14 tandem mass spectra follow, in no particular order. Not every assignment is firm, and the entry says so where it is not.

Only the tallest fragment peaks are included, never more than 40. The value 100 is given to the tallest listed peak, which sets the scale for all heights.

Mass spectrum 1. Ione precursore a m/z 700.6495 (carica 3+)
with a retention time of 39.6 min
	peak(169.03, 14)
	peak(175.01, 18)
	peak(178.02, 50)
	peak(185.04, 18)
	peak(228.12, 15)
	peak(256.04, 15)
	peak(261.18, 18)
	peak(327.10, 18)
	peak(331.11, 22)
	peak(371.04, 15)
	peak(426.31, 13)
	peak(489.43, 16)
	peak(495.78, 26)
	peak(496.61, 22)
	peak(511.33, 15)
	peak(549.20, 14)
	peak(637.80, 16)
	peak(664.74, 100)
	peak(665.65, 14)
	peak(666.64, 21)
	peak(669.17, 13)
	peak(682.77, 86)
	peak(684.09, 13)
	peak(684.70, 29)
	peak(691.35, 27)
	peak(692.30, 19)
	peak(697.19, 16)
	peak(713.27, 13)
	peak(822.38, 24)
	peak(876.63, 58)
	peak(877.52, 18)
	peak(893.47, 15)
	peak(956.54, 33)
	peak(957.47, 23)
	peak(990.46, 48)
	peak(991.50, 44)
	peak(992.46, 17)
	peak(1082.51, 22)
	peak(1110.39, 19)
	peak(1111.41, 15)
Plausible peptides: unassigned

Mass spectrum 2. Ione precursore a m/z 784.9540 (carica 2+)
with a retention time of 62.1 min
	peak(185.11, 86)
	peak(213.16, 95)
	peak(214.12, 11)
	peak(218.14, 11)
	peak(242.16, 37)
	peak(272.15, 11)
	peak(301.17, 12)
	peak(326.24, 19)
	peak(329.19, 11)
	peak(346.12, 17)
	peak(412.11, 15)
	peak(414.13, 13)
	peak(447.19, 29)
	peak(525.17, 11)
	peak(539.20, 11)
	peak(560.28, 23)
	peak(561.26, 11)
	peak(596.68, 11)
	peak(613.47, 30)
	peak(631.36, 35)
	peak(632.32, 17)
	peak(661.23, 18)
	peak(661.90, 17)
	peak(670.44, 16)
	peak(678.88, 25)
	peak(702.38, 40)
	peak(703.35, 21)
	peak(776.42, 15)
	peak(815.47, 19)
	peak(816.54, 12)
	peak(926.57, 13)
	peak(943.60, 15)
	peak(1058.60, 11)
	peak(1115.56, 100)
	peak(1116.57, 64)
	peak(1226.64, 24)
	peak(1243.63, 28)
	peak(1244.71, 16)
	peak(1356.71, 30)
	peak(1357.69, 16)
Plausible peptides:
1. IVLQGN(deam)QLAALTQAK 95%
Formula: C69H121N19O22
Theoretical neutral mass: 1567.8934 Da
Precursor error: +0.1 ppm
Bond coverage: 12 of 14
Organism: Homo sapiens
Annotation: a2 (185.11) | b2 (213.16) | y2 (218.14) | b3 (326.24) | y3-NH3 (329.19) | y3 (346.12) | y4 (447.19) | y5 (560.28) | y5 isotope (561.26) | y6 (631.36) | y6 isotope (632.32) | y13++ (678.88) | y7 (702.38) | y7 isotope (703.35) | y8 (815.47) | y8 isotope (816.54) | y9-NH3 (926.57) | y9 (943.60) | y10 (1058.60) | y11 (1115.56) | y11 isotope (1116.57) | y12-NH3 (1226.64) | y12 (1243.63) | y12 isotope (1244.71) | y13 (1356.71) | y13 isotope (1357.69)

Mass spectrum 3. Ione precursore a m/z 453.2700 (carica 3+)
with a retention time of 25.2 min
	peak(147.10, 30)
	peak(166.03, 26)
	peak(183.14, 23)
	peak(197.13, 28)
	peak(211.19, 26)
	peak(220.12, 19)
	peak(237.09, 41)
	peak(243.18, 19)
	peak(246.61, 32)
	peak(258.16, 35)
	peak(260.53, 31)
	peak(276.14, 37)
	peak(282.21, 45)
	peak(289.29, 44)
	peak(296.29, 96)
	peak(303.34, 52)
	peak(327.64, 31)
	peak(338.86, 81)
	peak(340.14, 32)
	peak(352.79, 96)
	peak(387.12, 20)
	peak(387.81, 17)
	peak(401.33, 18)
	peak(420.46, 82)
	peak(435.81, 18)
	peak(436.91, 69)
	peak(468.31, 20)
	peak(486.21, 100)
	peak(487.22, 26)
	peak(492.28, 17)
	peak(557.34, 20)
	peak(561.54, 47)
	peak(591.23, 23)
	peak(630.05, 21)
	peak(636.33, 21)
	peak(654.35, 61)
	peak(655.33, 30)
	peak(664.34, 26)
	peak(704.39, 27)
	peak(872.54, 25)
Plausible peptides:
1. TRLAYVAPTIPR 95%
Formula: C62H104N18O16
Theoretical neutral mass: 1356.7878 Da
Precursor error: +0.3 ppm
Bond coverage: 4 of 11
Organism: Homo sapiens
Specificity: one end was not made by the enzyme
Annotation: b2 (258.16) | b5++ (303.34) | y6++ (327.64) | b6++ (352.79) | b8++ (436.91) | y4-H2O (468.31) | y4 (486.21) | y6-H2O (636.33) | y6 (654.35) | y6 isotope (655.33) | b6 (704.39) | b8 (872.54)

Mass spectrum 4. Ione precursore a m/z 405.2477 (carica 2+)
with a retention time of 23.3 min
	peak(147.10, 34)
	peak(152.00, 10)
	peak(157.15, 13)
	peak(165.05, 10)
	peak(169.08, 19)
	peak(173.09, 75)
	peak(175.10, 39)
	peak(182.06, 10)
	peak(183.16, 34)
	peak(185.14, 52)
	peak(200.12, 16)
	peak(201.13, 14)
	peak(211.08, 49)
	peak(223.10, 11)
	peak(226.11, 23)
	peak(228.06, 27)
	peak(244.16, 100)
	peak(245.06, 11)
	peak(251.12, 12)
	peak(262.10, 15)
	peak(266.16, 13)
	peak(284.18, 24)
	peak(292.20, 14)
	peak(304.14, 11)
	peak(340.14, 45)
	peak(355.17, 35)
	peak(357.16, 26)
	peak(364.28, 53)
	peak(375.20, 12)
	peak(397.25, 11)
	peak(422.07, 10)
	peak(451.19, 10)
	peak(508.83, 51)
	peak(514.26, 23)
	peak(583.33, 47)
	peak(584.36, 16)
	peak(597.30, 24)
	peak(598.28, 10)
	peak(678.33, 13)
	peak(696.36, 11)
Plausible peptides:
1. INLQPPK 65%
Annotation: y1 (147.10) | a2 (200.12) | b2-NH3 (211.08) | y2-H2O (226.11) | b2 (228.06) | y2 (244.16) | y6 (696.36)

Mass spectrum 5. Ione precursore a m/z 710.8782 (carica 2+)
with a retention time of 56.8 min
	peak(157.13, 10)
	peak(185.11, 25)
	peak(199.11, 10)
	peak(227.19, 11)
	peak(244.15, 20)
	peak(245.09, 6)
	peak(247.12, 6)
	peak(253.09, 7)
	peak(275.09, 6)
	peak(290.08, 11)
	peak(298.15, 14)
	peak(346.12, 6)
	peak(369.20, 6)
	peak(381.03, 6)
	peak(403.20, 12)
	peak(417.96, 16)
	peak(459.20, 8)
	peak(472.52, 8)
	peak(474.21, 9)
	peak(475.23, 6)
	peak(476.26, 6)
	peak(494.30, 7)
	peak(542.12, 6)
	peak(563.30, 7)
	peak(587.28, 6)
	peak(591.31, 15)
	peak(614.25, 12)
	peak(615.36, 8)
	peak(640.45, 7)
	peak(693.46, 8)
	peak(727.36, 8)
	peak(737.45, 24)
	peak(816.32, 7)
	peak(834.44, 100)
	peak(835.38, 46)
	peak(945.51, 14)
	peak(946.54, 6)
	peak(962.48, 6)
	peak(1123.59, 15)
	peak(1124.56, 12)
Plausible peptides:
1. LALC(cam)Q(deam)PPGPELPK 98%
Formula: C64H105N15O19S
Theoretical neutral mass: 1419.7432 Da
Precursor error: -0.9 ppm
Bond coverage: 6 of 12
Organism: Homo sapiens
Annotation: a2 (157.13) | b2 (185.11) | y2-NH3 (227.19) | y2 (244.15) | b3 (298.15) | y7++ (369.20) | y8++ (417.96) | b5 (587.28) | y6 (640.45) | y7 (737.45) | y8 (834.44) | y8 isotope (835.38) | y9-H2O (945.51) | y10 (1123.59) | y10 isotope (1124.56)

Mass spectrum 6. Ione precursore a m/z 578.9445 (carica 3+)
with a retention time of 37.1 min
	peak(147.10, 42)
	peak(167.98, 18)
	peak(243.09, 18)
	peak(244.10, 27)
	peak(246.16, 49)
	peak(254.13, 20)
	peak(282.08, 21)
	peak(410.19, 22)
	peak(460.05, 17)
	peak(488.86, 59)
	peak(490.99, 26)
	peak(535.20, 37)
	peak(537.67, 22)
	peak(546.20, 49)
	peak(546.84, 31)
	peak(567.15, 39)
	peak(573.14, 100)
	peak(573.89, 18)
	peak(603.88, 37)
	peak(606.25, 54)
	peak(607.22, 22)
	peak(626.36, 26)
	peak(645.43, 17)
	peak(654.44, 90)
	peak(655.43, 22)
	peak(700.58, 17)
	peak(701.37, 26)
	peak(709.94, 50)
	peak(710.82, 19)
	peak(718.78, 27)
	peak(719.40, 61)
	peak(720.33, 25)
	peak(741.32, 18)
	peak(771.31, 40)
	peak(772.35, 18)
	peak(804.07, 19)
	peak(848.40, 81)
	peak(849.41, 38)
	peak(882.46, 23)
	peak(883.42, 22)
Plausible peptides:
1. QGLETDN(deam)KELAC(cam)EVK 95%
Formula: C71H119N19O29S
Theoretical neutral mass: 1733.8142 Da
Precursor error: -1.4 ppm
Bond coverage: 12 of 14
Organism: Homo sapiens
Annotation: y1 (147.10) | b2-H2O (167.98) | y2 (246.16) | b3-NH3 (282.08) | b4-H2O (410.19) | y8++ (488.86) | y4 (535.20) | y9++ (546.20) | precursor-H2O+++ (573.14) | y10++ (603.88) | y5 (606.25) | y5 isotope (607.22) | y11-H2O++ (645.43) | y11++ (654.44) | y6-H2O (701.37) | y12++ (718.78) | y6 (719.40) | y6 isotope (720.33) | b7-H2O (741.32) | y14++ (804.07) | y7 (848.40) | y7 isotope (849.41)

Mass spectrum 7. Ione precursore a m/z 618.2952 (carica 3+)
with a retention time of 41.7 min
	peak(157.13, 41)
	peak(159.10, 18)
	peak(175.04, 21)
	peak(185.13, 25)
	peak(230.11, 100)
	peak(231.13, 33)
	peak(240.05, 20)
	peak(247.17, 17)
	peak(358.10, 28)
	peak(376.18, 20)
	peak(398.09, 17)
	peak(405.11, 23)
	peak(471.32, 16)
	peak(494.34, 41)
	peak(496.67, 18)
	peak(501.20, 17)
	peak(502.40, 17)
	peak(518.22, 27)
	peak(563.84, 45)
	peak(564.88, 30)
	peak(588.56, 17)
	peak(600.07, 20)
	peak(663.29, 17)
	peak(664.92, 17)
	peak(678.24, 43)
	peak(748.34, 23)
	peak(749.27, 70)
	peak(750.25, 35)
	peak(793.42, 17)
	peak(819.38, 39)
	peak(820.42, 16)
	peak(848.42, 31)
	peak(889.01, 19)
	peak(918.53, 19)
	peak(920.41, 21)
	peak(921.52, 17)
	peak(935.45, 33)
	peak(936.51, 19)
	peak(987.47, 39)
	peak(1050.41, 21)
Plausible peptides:
1. KGSSGN(deam)ASEVSVAC(cam)LTER 75%
Annotation: y1-H2O (157.13) | y1 (175.04) | y3 (405.11) | b11-H2O++ (494.34) | y4-NH3 (501.20) | y4 (518.22) | b13++ (588.56) | y5 (678.24) | y6 (749.27) | y6 isotope (750.25) | b9 (819.38) | b9 isotope (820.42) | y7 (848.42) | y8 (935.45) | y8 isotope (936.51)

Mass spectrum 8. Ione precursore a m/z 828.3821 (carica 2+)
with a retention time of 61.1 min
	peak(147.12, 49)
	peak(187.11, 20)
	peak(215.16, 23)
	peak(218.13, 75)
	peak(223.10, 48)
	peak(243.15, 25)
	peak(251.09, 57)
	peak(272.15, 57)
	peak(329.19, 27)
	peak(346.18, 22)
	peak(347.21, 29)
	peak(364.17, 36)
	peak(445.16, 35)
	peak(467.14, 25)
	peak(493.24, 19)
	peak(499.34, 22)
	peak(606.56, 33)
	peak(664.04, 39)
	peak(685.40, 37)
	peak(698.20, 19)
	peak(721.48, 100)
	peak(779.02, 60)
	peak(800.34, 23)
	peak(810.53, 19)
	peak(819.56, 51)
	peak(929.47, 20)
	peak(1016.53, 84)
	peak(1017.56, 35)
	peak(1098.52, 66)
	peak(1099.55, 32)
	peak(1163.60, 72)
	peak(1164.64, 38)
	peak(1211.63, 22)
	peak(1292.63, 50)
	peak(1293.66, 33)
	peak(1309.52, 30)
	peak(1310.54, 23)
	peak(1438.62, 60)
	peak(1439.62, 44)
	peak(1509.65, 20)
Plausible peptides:
1. VDDDLGTIESLEEAK with a sodium ion in place of a proton (+21.982 Da) (unlocalised) 90%
Organism: Homo sapiens
Annotation: y1 (147.12) | a2 (187.11) | b2 (215.16) | y2 (218.13) | y3-H2O (329.19) | y3 (347.21) | b4 (445.16) | y11++ (606.56) | y12++ (664.04) | b7-H2O (698.20) | y13++ (721.48) | y14++ (779.02) | precursor-H2O++ (819.56) | y10 (1098.52) | y10 isotope (1099.55) | y11 (1211.63) | b12 (1309.52) | b12 isotope (1310.54) | b13 (1438.62) | b13 isotope (1439.62) | b14 (1509.65)

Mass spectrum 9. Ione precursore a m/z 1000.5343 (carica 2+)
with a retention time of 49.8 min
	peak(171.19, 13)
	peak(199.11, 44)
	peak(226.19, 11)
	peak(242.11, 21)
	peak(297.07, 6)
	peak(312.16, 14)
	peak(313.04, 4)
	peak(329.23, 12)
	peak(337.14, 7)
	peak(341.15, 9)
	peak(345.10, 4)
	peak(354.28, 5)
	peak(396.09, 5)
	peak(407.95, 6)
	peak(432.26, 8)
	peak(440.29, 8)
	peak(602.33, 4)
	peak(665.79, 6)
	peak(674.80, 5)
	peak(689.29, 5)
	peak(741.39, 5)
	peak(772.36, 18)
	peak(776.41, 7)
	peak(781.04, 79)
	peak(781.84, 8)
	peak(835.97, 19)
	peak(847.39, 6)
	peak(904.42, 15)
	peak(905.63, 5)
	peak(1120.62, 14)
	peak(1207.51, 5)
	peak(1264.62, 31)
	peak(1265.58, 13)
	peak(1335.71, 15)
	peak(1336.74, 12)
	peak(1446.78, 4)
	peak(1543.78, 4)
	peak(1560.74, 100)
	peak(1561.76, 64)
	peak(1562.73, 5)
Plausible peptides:
1. VVLQPQAGSSQ(deam)GASSGLSVVK 95%
Formula: C85H146N24O31
Theoretical neutral mass: 1999.0586 Da
Precursor error: -2.3 ppm
Bond coverage: 12 of 20
Organism: Homo sapiens
Annotation: a2 (171.19) | b2 (199.11) | b3 (312.16) | y3 (345.10) | y4 (432.26) | b4 (440.29) | y6 (602.33) | y7 (689.29) | y17-H2O++ or y17-NH3++ (772.36) | y17++ (781.04) | y18-H2O++ (835.97) | y9 (847.39) | y10 (904.42) | y12 (1120.62) | y14 (1264.62) | y14 isotope (1265.58) | y15 (1335.71) | y15 isotope (1336.74) | y16-NH3 (1446.78) | y17-NH3 (1543.78) | y17 (1560.74) | y17 isotope (1561.76)

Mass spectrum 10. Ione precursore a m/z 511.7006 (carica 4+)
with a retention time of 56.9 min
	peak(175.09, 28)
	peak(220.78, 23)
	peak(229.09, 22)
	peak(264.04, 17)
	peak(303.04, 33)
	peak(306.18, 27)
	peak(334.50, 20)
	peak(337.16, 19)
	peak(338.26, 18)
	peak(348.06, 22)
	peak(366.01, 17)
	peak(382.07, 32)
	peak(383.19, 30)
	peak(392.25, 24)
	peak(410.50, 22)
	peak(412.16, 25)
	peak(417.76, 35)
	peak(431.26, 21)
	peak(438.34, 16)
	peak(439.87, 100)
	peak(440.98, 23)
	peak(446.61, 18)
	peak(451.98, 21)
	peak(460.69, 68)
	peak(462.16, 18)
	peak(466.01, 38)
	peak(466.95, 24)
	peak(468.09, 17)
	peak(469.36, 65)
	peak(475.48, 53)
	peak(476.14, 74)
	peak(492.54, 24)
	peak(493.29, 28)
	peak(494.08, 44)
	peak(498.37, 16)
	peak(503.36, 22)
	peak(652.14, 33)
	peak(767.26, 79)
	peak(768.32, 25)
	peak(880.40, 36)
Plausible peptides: no reliable match

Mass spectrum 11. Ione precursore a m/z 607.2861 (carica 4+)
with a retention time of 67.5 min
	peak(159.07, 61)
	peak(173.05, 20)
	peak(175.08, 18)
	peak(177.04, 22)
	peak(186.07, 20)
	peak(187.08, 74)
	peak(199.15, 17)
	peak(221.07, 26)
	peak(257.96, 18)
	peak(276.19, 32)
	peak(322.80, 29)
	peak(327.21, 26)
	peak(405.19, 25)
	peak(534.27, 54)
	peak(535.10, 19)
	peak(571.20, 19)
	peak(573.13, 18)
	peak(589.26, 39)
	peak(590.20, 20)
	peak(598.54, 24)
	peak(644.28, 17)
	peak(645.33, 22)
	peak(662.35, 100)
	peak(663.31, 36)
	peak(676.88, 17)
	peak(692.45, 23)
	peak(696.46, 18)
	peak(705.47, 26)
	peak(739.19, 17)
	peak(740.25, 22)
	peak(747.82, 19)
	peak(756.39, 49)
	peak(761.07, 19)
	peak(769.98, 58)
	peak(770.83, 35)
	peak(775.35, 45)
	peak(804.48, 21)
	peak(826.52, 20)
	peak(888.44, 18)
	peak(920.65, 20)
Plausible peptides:
1. DAASLESQLQDTQELLQEETR + a sodium ion in place of a proton (+21.982 Da) (site open) 90%
Organism: Homo sapiens
Annotation: a2 (159.07) | y1 (175.08) | b2 (187.08) | y2 (276.19) | b4-H2O (327.21) | y3 (405.19) | y4 (534.27) | y4 isotope (535.10) | y5-H2O (644.28) | y5-NH3 (645.33) | y5 (662.35) | y5 isotope (663.31) | y11++ (692.45) | b13-H2O++ (696.46) | b13++ (705.47) | y12++ (756.39) | b14-H2O++ (761.07) | b14++ (769.98) | y6 (775.35) | b15++ (826.52) | y7 (888.44) | y15++ (920.65)

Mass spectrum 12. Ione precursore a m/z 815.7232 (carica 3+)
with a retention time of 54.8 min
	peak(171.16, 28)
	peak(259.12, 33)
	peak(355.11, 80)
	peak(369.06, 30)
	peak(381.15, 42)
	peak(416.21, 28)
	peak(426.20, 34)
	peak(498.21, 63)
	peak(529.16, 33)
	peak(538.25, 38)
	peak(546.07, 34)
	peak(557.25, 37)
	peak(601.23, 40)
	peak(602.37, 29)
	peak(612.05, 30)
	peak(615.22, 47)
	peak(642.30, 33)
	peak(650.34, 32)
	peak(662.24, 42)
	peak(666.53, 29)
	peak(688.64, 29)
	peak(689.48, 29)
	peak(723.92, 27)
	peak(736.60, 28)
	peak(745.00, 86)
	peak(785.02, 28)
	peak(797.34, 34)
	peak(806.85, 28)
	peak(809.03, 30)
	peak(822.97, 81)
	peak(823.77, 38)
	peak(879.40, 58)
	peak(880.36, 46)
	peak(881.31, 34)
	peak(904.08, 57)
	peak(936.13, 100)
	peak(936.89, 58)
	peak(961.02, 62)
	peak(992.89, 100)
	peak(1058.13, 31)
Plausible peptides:
1. AGSNMLLIGVHGPTTPC(cam)EEVSM(ox)K via the M+1 peak 50%
2. AGSN(deam)MLLIGVHGPTTPC(cam)EEVSM(ox)K 30%
A deamidated peptide is hard to tell from a heavier isotope of the unmodified one.
Organism: Homo sapiens
Annotation, assuming the first: y3 (381.15) | y18+++ (662.24) | y13++ (745.00) | y15++ (822.97) | y16++ (879.40) | y17++ (936.13) | y18++ (992.89) | y19++ (1058.13)

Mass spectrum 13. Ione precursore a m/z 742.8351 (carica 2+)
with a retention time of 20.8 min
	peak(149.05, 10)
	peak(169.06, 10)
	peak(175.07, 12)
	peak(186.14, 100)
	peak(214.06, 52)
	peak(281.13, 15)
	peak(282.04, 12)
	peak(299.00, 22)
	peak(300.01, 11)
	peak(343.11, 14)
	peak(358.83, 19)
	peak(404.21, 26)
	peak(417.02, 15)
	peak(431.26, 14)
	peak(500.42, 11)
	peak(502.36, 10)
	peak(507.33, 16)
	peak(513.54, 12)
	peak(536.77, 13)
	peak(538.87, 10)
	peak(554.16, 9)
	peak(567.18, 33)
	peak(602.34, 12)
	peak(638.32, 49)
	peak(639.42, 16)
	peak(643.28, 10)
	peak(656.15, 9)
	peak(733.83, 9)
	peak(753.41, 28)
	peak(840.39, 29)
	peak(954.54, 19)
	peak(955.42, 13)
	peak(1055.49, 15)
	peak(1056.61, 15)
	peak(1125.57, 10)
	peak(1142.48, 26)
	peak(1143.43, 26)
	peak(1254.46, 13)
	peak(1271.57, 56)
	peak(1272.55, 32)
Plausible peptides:
1. NVESTNSN(deam)AYTQR 98%
Formula: C59H93N19O26
Theoretical neutral mass: 1483.6539 Da
Precursor error: +1.2 ppm
Bond coverage: 10 of 12
Organism: Homo sapiens
Annotation: y1 (175.07) | a2 (186.14) | b2 (214.06) | b3 (343.11) | y3 (404.21) | y4 (567.18) | y5 (638.32) | y5 isotope (639.42) | precursor-H2O++ (733.83) | y6 (753.41) | y7 (840.39) | y8 (954.54) | y8 isotope (955.42) | y9 (1055.49) | y10-NH3 (1125.57) | y10 (1142.48) | y11-NH3 (1254.46) | y11 (1271.57) | y11 isotope (1272.55)

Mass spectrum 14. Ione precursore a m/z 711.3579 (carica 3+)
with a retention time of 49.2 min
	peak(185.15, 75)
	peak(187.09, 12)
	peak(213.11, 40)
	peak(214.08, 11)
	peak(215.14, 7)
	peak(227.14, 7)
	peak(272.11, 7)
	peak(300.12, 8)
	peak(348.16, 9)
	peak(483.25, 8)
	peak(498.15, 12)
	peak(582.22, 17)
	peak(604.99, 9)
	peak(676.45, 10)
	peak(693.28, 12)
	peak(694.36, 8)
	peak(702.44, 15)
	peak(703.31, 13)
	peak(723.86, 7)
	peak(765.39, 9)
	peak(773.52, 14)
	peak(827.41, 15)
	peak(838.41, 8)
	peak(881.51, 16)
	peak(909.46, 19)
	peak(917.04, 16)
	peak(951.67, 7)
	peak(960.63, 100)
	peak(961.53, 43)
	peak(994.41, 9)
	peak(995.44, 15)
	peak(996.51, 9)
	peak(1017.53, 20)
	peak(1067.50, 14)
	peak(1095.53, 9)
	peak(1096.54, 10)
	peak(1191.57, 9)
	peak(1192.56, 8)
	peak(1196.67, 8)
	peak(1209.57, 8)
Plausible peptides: unknown

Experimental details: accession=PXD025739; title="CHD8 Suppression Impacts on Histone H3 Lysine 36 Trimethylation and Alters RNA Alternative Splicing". The sample comes from Homo sapiens. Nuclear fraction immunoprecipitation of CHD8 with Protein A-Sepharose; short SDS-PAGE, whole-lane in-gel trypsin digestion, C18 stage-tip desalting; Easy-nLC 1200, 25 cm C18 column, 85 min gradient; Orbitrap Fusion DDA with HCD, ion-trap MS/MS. Recorded for this sample: strain: iPSC-derived neural progenitor line GM8330-8; material: nuclear fraction; treatment: CHD8 immunoprecipitation (antibody NB100-60417, N-terminal); extract: co-immunoprecipitate, in-gel trypsin digest. Digestion protease: trypsin. These are HCD spectra acquired on Orbitrap Fusion. Fragment masses are of low resolution, good to about 0.5 m/z.